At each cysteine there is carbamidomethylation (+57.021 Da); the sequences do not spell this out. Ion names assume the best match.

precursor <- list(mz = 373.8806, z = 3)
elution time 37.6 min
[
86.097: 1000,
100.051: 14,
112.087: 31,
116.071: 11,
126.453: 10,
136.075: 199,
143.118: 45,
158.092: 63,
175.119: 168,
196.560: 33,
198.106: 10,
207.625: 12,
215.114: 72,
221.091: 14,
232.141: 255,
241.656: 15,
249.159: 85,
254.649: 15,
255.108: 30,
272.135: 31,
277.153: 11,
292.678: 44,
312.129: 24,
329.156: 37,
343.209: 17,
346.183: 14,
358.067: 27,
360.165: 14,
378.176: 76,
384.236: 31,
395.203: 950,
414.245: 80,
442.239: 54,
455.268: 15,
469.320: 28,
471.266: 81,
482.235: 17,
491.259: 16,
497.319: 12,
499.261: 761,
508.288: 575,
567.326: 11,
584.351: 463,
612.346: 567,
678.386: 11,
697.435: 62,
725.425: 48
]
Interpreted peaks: y1 +R 175.119, y2 +G 232.141, y3 +Y 395.203, y3 2+ 198.106, y4 +L 508.288, y4 2+ 254.649, y6 +GI 678.386, b2 +DR 272.135, b3 +G 329.156, b4 +I 442.239, b5 +G 499.261, b6 +I 612.346, b7 +L 725.425, y1-NH3 158.092, y2-NH3 215.114, y3-NH3 378.176, y4-NH3 491.259, b2-NH3 255.108, b3-NH3 312.129, b5-NH3 482.235, a4 414.245, a5 471.266, a6 584.351, a7 697.435, int(YG) 221.091, int(LY-CO) 249.159, int(LY) 277.153, int(RGIG) 384.236, immonium L/I 86.097, immonium R-NH3 112.087, immonium Y 136.075
Best candidate: DRGIGILYGR
Reliability: 0.99
Mods: none; Calculated monoisotopic mass: 1118.6196 Da; Mass error: +0.3 ppm; Backbone bonds with an ion: 8 of 9; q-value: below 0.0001; From protein: Glycogen [starch] synthase (SMACR_06646, A0A8S8ZZL8); Position in protein: 83-92; Precursor neutral mass: 1118.620 Da

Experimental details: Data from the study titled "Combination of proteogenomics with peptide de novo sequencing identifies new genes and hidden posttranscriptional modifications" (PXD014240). Organism of origin: Sordaria macrospora. Sample details: strain: R19027 (wild type); genotype: wild type; genome: PRJNA391581; material: mycelium; time: 7 days; medium: BMM liquid medium; method: trypsin digestion, pH 8. Protein digestion was performed with trypsin.